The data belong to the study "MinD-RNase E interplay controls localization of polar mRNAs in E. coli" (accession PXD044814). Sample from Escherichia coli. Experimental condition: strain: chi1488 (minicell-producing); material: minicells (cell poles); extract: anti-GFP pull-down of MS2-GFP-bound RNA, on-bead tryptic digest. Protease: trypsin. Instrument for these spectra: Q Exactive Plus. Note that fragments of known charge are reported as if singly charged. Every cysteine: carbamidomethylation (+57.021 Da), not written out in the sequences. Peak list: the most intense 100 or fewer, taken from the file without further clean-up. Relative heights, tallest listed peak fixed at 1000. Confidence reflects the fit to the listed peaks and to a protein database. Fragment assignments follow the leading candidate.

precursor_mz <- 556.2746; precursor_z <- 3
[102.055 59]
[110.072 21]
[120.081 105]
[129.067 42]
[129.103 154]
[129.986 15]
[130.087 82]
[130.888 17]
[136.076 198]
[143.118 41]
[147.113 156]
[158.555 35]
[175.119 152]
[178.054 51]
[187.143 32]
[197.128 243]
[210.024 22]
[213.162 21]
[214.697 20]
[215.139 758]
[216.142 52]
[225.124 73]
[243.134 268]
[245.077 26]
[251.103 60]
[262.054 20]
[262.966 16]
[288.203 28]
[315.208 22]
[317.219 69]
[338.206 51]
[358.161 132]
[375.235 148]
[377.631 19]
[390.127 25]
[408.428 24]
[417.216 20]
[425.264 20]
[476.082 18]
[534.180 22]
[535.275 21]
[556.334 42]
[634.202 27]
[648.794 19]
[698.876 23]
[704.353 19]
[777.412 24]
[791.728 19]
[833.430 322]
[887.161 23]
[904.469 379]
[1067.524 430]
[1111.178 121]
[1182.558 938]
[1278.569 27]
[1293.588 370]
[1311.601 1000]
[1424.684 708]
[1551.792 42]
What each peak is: a1 = 102.06, int. AG = 129.07, y1-H2O = 129.10, y1-NH3 = 130.09, imm. Y = 136.08, y1 = 147.11, a2 = 215.14, a2+i = 216.14, b2-H2O = 225.12, b2 = 243.13, int. ED = 245.08, y3 = 317.22, b3-H2O = 338.21, int. LED = 358.16, y8²⁺ = 417.22, y8 = 833.43, y9 = 904.47, y10 = 1067.52, y11 = 1182.56, y12-H2O = 1293.59, y12 = 1311.60, y13 = 1424.68
Ranking:
- EILEDYAGGMRDGLK, secure
Molecular formula: C71H115N19O25S
Mass error: -0.7 ppm
Matched intensity: 80%
Backbone bonds with an ion: 8 of 14
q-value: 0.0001
Source protein: NADH-quinone oxidoreductase subunit F (nuoF, P31979)
Species: Escherichia coli